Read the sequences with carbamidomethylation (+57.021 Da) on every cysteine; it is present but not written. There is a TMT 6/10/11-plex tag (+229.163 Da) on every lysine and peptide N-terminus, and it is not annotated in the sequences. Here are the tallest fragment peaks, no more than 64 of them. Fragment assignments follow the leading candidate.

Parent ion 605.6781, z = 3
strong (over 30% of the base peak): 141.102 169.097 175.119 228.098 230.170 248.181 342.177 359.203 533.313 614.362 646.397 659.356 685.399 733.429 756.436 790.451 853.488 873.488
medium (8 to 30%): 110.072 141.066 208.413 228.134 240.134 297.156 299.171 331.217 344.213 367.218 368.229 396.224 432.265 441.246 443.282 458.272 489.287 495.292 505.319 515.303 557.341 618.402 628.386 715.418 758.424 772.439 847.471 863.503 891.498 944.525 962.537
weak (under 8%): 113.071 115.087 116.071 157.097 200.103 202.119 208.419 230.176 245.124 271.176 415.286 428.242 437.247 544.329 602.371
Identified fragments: y1 +R (175.12), y3 +PS (359.20), y4 +V (458.27), y5 +V (557.34), y6 +G (614.36), y7 +A (685.40), y8 +A (756.44), y9 +P (853.49), y14+++ (428.24), b1 +T (331.22), b2 +T (432.27), b3 +T (533.31), b4 +L (646.40), b5 +S (733.43), b6 +G (790.45), b7 +T (891.50), b8 +A (962.54), y2-NH3 (245.12), y3-NH3 (342.18), y4-NH3 (441.25), y6-NH3++ (299.17), b3-H2O (515.30), b4-H2O (628.39), b5-H2O (715.42), b6-H2O (772.44), b7-H2O (873.49), b8-H2O (944.53), a3 (505.32), a4 (618.40), a7 (863.50), internal-AP-CO (141.10), internal-GV (157.10), internal-AP (169.10), internal-AAG (200.10), internal-AGV (228.13), internal-APA (240.13), internal-PAAG (297.16), internal-PAAGV (396.22), internal-PAAGVV (495.29), tag ion (230.17)
Likeliest peptide: TTTLSGTAPAAGVVPSR
Match probability: 0.99
Formula: C75[13C]4H136N21[15N]O26; Calculated mass: 1814.0101 Da; Precursor error: +1.3 ppm; Intensity explained: 76%; Source protein: Microtubule-associated protein 4 (MAP4, P27816); Position in protein: 872-888

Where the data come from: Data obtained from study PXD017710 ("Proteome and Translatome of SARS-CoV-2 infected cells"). Source species: Homo sapiens. Proteolysis: trypsin. Instrument: Q Exactive HF, HCD.